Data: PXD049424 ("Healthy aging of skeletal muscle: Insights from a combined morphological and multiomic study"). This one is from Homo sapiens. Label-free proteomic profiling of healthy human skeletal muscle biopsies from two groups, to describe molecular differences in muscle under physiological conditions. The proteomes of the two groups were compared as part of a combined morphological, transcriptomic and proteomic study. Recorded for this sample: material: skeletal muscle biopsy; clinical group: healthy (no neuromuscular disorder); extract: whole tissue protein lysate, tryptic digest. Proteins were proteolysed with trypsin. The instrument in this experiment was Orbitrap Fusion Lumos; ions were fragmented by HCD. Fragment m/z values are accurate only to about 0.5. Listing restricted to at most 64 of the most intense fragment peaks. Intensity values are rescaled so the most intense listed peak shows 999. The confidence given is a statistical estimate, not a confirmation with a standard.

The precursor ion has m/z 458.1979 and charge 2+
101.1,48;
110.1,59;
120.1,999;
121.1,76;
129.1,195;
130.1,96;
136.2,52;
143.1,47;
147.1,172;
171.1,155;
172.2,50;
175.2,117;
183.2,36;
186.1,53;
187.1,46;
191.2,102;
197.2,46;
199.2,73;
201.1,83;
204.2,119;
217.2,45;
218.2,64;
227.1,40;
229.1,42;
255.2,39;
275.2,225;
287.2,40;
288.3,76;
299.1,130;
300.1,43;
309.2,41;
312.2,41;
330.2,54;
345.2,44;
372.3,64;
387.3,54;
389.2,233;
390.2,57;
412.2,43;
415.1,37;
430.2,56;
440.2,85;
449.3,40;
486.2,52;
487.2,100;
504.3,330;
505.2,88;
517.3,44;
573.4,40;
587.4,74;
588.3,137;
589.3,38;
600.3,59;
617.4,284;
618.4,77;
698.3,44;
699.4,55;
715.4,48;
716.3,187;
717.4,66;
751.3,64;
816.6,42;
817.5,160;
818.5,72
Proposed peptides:
#1 FC(+47.98)LDNGAK (confidence 80%)
Neutral mass: 914.381 Da
Marked peaks: [(129.1, "y1-H2O"), (147.1, "y1"), (201.1, "y2-NH3"), (218.2, "y2"), (275.2, "y3"), (299.1, "b2"), (309.2, "y6(2+)"), (372.3, "y4-NH3"), (389.2, "y4"), (390.2, "y4+i"), (412.2, "b3"), (486.2, "y5-H2O"), (487.2, "y5-NH3"), (504.3, "y5"), (505.2, "y5+i"), (600.3, "y6-NH3"), (617.4, "y6"), (618.4, "y6+i"), (698.3, "b6")]